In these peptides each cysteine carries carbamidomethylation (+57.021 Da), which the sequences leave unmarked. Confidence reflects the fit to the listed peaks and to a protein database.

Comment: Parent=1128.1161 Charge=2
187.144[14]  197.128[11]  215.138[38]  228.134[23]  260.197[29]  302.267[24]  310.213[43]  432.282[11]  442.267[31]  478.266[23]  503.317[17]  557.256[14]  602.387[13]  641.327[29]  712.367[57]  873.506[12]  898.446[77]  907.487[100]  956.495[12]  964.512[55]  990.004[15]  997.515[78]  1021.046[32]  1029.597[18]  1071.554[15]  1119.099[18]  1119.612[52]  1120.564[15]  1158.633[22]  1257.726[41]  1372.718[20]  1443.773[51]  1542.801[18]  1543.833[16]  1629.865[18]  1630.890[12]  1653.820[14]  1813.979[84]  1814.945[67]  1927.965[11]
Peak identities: y2 at 260.197, y4 at 432.282, y5 at 503.317, y6 at 602.387, y8 at 873.506, y10 at 1029.597, y11 at 1158.633, y12 at 1257.726, y13 at 1372.718, y14 at 1443.773, y16 at 1629.865, y18 at 1813.979, y18 2+ at 907.487, y19 2+ at 964.512, y20 2+ at 1021.046, y21 2+ at 1071.554, b2 at 215.138, b4 at 442.267, b16 at 1653.820, b2-H2O at 197.128, b3-H2O at 310.213, b20-NH3 2+ at 990.004, a2 at 187.144, p-H2O 2+ at 1119.099, p-NH3 2+ at 1119.612, internal-IN at 228.134, internal-PSSVAD at 557.256
Proposed sequence: LTINPSSVADVEGVRDVATALK (0.99)
Modifications: none; Calculated mass: 2254.2169 Da; Share of listed intensity explained: 65%; Backbone bonds with an ion: 15 of 21; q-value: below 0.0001; From protein: NAD(P)-binding domain-containing protein (Esi_0120_0054, D7FIH3); Organism: Ectocarpus siliculosus; Measured neutral mass: 2254.218 Da; Order not shown by the fragments: P5-S6, S7-V8, G13-V14, R15-D16, T19-A20, L21-K22

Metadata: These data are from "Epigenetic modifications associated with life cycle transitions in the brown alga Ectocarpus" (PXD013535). The biological source of the sample is Ectocarpus siliculosus. The proteins had been digested by trypsin. Acquired on Q Exactive HF-X with HCD.